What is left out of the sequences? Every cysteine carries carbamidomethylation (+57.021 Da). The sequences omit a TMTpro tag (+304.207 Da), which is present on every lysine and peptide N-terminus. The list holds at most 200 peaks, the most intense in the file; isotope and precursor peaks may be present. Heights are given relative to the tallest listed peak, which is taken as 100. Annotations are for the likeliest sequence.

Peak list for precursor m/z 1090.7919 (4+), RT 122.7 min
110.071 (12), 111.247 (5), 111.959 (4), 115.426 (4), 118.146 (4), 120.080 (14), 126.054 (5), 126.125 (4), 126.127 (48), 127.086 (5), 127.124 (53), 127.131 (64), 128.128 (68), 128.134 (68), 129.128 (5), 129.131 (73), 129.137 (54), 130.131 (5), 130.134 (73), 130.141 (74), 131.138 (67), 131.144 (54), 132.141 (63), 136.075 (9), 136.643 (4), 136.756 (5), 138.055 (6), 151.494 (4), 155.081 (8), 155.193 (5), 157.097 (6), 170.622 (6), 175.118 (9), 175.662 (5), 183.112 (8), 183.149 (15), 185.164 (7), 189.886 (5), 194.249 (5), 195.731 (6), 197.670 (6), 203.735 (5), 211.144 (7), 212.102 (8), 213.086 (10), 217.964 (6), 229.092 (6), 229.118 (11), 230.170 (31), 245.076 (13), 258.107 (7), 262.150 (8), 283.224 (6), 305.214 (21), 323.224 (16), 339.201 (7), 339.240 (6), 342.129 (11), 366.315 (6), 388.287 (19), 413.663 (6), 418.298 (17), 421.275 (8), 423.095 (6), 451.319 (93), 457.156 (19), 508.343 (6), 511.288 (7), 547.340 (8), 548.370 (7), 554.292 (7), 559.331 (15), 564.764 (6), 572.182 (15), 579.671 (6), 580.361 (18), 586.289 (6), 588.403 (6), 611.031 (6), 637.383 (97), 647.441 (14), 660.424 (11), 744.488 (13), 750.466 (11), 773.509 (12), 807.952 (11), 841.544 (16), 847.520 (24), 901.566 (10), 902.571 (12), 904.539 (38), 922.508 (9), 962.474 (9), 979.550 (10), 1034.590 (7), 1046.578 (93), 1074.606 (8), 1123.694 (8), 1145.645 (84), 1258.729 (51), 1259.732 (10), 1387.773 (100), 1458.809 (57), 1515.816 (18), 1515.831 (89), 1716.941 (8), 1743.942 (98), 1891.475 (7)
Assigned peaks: 451.319 is y1 +K | 580.361 is y2 +E | 637.383 is y3 +G | 750.466 is y4 +L | 847.520 is y5 +P | 904.539 is y6 +G | 1046.578 is b6 | 1145.645 is b7 +V | 1258.729 is b8 +I | 1387.773 is b9 +E | 1458.809 is b10 +A | 1515.831 is b11 +G | 807.952 is b12++ +V | 1743.942 is b13 +E | 127.086 is internal-GP-CO | 155.081 is internal-GP | 157.097 is internal-GV | 183.149 is internal-PL-CO | 211.144 is internal-PL | 212.102 is internal-NP | 213.086 is internal-PD | 229.092 is internal-NN | 229.118 is internal-VE | 245.076 is internal-DE | 258.107 is internal-QE | 342.129 is internal-PDE | 457.156 is internal-PDED | 572.182 is internal-PDEDD | 305.214 is cleaved tag | 126.125 is reporter ion | 126.127 is reporter ion | 127.124 is reporter ion | 127.131 is reporter ion | 128.128 is reporter ion | 128.134 is reporter ion | 129.128 is reporter ion | 129.131 is reporter ion | 129.137 is reporter ion | 130.131 is reporter ion | 130.134 is reporter ion | 130.141 is reporter ion | 131.138 is reporter ion | 131.144 is reporter ion | 132.141 is reporter ion | 1259.732 is b8 M+1
Sequence: RDELVEVIEAGVEVINNPDEDDAQEDEEGPLGEK
Reliability: fairly confident
Could also be: nothing close
Modified residues: only the fixed ones
Chemical formula: C172[13C]14H297N43[15N]4O72
Calculated mass: 4359.1375 Da
Mass error: +0.2 ppm
Share of listed intensity explained: 77%
Bonds covered: 14 of 33
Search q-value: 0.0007
Protein match: Chondroitin sulfate N-acetylgalactosaminyltransferase 2 (Csgalnact2, Q8C1F4)
Protein's organism: Mus musculus
Neutral mass: 4359.138 Da
Order not fixed by the main ion series: R1-E6, V14-E28

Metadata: Sample from Mus musculus. Recorded for this sample: material: chondrocytes; extract: total protein (unenriched); fraction: 10. Digestion enzyme: trypsin. Spectra from Orbitrap Fusion Lumos.